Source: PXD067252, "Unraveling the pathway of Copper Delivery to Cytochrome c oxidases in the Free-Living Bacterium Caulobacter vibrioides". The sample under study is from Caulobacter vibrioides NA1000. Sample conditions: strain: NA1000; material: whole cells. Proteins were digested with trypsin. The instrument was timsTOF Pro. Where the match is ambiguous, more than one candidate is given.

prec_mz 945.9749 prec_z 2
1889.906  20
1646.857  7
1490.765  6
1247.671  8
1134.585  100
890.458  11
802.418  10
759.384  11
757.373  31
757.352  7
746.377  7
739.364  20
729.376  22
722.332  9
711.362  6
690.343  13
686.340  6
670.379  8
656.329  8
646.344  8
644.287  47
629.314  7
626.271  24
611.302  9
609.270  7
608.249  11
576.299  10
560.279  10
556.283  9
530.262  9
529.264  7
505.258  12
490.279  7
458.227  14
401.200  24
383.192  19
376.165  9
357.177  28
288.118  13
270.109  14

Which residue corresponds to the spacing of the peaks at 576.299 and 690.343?
Here the gap is 114.044, a match for asparagine (N) with its residue mass of 114.043.

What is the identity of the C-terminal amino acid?
Lysine (K)

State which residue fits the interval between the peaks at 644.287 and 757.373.
The gap comes to 113.086. The residue that fits is leucine or isoleucine (L/I), residue mass 113.084.

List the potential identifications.
DATIQDIPFSINAQTEK (99%)

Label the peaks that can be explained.
505.258,y4+
576.299,y5+
690.343,y6+
890.458,y8+
1134.585,y10+
1247.671,y11+
1490.765,y13+
802.418,y14++
288.118,b3+
401.200,b4+
529.264,b5+
644.287,b6+
757.373,b7+
270.109,b3-H2O+
383.192,b4-H2O+
626.271,b6-H2O+
739.364,b7-H2O+
729.376,a7+
357.177,internal-IQD
458.227,internal-TIQD

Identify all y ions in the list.
y4, y5, y6, y8, y10, y11, y13 and y14.